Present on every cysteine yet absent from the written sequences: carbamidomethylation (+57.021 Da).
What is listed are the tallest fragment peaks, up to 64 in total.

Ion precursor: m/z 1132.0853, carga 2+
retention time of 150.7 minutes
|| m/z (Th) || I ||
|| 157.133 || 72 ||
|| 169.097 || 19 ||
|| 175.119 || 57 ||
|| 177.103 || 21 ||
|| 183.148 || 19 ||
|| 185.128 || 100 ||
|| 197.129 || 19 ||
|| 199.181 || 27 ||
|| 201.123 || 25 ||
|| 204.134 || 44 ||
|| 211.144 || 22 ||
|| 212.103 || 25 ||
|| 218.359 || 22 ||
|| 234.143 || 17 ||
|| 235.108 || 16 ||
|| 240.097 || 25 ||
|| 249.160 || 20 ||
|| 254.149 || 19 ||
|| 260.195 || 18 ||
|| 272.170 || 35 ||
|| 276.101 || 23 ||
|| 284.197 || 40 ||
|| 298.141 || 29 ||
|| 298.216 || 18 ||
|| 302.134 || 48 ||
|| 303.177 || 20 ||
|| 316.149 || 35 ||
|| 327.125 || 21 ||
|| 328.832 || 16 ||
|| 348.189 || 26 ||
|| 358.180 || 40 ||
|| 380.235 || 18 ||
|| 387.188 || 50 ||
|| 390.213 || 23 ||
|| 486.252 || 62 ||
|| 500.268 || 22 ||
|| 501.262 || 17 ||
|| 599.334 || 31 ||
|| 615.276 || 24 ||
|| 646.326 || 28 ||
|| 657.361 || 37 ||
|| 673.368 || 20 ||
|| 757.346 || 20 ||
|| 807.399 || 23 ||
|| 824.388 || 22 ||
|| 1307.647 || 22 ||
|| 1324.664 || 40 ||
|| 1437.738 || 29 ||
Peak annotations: y2 +GK at 204.13; y3 +W at 390.21; y5 +QQ at 646.33; b2 +AI at 185.13; b3 +V at 284.20; b5 +SD at 486.25; b6 +L at 599.33; y11-CH4SO at 1324.66; y12-CH4SO at 1437.74; y13-NH3(2+) at 824.39; a2 at 157.13; internal SDL-H2O at 298.14; internal VSD at 302.13; internal SDL at 316.15; internal PIM[Oxidation] at 358.18; internal PIM[Oxidation]QE at 615.28
Match: AIVSDLYLPIM[Oxidation]QEQQQWGK, 90%
PTMs: oxidation on M11 | Calculated mass: 2262.1355 Da

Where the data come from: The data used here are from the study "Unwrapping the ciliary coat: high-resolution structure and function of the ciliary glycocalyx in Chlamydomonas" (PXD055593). Organism(s): Chlamydomonas reinhardtii. The proteins underwent trypsin digestion. Note that the data were acquired on Q Exactive HF with HCD fragmentation.